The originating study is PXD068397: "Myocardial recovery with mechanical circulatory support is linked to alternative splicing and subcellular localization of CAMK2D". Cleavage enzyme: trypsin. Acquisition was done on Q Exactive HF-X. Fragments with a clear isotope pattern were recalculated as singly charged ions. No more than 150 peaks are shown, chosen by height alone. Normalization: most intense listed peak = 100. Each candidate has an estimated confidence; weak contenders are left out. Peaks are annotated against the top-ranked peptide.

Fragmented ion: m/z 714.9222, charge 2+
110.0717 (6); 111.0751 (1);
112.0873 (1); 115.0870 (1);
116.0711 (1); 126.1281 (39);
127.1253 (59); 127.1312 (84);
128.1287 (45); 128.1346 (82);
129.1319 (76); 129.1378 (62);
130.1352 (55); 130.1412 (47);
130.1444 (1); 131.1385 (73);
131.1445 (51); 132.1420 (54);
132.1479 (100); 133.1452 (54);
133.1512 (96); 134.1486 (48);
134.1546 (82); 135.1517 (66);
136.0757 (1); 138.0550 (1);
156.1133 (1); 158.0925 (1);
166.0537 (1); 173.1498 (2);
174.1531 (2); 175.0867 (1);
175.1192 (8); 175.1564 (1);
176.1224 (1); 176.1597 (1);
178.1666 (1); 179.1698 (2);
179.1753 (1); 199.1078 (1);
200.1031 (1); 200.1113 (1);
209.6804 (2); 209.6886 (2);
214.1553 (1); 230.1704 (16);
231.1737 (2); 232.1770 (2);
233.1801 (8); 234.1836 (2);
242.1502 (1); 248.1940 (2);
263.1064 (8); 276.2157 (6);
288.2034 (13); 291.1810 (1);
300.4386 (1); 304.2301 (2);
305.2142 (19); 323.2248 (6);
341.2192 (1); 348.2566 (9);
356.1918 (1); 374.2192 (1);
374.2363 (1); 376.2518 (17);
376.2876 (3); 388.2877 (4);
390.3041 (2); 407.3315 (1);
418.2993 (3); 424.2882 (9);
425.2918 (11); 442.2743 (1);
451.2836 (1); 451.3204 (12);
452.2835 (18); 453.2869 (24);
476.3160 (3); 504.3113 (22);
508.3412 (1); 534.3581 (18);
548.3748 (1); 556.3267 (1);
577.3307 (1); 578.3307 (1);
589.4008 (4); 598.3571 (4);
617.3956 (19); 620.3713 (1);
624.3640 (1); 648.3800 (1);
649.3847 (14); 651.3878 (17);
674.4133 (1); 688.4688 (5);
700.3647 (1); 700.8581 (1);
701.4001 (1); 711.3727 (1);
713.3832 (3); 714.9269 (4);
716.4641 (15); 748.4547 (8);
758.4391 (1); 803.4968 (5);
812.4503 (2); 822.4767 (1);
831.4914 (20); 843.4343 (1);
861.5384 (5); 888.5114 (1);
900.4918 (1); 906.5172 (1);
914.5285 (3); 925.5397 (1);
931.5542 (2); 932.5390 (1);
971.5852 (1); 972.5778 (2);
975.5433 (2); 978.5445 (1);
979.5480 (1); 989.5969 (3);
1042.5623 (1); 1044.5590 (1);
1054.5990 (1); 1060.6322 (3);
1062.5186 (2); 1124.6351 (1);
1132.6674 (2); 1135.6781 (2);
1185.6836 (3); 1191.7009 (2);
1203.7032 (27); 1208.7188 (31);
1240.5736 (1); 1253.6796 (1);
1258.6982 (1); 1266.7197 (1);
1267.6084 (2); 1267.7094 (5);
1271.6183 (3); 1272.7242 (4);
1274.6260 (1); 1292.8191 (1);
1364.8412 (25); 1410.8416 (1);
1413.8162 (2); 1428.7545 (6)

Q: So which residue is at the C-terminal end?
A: Lysine (K)

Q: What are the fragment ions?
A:
- y1 +K(tmtpro), 451.3204
- y2 +M(ox), 598.3571
- y4 +VD, 812.4503
- y5 +L, 925.5397
- b1 +(tmtpro)-A, 376.2518
- b2 +Q, 504.3113
- b3 +L, 617.3956
- b5 +VD, 831.4914
- y2-CH4SO, 534.3581
- y3-CH4SO, 649.3847
- y4-CH4SO, 748.4547
- y5-CH4SO, 861.5384
- y6-CH4SO, 989.5969
- b6-CH4SO, 914.5285
- a1, 348.2566
- a2, 476.3160
- a3, 589.4008
- a5, 803.4968
- parent^2, 714.9269
- internal QLV, 341.2192
- cleaved tag, 305.2142
- tag reporter, 126.1281
- tag reporter, 127.1253
- tag reporter, 127.1312
- tag reporter, 128.1287
- tag reporter, 128.1346
- tag reporter, 129.1319
- tag reporter, 129.1378
- tag reporter, 130.1352
- tag reporter, 130.1412
- tag reporter, 130.1444
- tag reporter, 131.1385
- tag reporter, 131.1445
- tag reporter, 132.1420
- tag reporter, 132.1479
- tag reporter, 133.1452
- tag reporter, 133.1512
- tag reporter, 134.1486
- tag reporter, 134.1546
- tag reporter, 135.1517

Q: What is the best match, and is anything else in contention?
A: (tmtpro)-AQLVDM(ox)K(tmtpro)
Confidence in the match: 95%